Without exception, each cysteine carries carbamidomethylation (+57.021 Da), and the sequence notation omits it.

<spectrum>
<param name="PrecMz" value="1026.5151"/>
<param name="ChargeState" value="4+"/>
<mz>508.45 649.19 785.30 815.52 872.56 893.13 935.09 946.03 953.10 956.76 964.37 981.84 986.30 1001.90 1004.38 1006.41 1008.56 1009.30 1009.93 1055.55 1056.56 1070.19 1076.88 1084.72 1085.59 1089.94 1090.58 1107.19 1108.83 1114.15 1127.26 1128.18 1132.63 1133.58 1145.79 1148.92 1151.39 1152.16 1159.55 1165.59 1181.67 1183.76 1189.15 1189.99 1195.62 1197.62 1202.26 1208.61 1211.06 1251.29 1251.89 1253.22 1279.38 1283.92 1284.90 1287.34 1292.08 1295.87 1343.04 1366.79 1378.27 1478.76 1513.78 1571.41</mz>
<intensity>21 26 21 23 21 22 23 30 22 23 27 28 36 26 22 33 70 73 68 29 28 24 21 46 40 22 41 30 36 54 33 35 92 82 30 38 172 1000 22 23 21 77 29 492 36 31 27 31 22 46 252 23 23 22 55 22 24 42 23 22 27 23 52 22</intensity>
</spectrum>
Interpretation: none found

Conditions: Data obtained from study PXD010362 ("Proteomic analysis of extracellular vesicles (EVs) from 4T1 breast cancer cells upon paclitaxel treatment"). The sample was sourced from Mus musculus. The study asks how chemotherapy changes the protein cargo of extracellular vesicles released by mouse 4T1 breast cancer cells. Cells were treated for 72 h with paclitaxel or its vehicle, cremophor, and EVs were isolated by ultracentrifugation for proteomics. Two acquisition batches each hold paired paclitaxel and vehicle samples. Recorded for this sample: strain: 4T1; material: extracellular vesicles; treatment: paclitaxel; time: 72 h; medium: EV-depleted medium with 5% FBS. Note that the instrument was LTQ Orbitrap Elite. Fragments were measured at unit resolution, so match them within 0.5 m/z.